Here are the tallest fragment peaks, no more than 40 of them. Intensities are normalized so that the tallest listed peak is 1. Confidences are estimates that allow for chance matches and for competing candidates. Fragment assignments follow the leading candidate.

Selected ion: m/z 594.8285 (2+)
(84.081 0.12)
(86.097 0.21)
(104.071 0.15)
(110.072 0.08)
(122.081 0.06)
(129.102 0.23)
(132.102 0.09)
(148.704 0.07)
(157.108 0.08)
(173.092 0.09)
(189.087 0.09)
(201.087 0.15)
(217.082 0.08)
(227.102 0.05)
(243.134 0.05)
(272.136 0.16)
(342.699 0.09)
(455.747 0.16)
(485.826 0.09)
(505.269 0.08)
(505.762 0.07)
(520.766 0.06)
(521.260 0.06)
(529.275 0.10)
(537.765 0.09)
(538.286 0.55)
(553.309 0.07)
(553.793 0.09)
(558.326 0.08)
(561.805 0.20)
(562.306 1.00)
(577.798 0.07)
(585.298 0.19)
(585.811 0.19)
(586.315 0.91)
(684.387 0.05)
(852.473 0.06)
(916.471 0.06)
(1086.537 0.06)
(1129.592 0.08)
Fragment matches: parent-NH3++ at 586.315, L/I immonium at 86.097, b7++ at 455.747, K-NH3 immonium at 84.081, b8++ at 529.275, b5++ at 342.699, y1 at 132.102, y4 at 505.269, b8-NH3++ at 520.766, b5 at 684.387
Best match: REKNRPEFL (good)
Modified residues: none
Calculated monoisotopic mass: 1187.6411 Da
Matched intensity: 30%
Cleavages seen: 3 of 8
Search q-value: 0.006
From protein: Sentrin-specific protease 5 (SENP5, Q96HI0)
Residues: 685-693
Measured neutral mass: 1187.642 Da
Stretches of unproven order: R1-R5, P6-E7

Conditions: Material from Homo sapiens was analysed. Sample conditions: strain: HMy2.C1R transfected with HLA-B*40:02; material: B lymphoblastoid cells; extract: HLA class I-bound peptides (W6/32 immunoaffinity, acid elution). Which protease was used? None; the peptides were measured undigested. Acquired on Q Exactive with HCD.